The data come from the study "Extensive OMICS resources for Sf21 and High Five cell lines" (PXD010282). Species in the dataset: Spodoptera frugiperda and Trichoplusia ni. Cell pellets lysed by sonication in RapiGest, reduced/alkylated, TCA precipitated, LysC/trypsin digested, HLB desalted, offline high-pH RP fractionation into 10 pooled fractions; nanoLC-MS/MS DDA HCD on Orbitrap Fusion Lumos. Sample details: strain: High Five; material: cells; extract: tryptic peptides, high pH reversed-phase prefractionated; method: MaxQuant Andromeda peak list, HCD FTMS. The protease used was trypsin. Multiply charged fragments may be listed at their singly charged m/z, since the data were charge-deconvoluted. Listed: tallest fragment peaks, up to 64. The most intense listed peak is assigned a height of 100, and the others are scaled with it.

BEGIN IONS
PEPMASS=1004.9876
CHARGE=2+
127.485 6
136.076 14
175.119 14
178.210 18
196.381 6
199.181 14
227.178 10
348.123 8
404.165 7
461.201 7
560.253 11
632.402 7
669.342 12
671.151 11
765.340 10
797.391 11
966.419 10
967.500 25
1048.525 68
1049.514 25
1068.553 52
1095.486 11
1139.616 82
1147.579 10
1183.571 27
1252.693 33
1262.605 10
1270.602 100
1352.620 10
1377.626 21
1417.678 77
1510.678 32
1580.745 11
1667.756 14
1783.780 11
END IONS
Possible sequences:
- LIDSYFSDTGLQYSMIR - 99%
Modifications: none; Share of listed intensity explained: 48%; Backbone bonds with an ion: 11 of 16; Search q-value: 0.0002; From protein: Glucosylceramidase (LOC113503017, A0A7E5WJU5); Location: 127-143; Protein's organism: Trichoplusia ni; Precursor neutral mass: 2007.961 Da; Residues whose order the peaks leave open: G10-L11, Y13-I16
Fragment ions:
Y immonium	136.076
y1	175.119
a2	199.181
b2	227.178
y5	669.342
y6	797.391
y8	967.500
y9	1068.553
y10	1183.571
y11	1270.602
y12	1417.678
y13	1580.745
y14	1667.756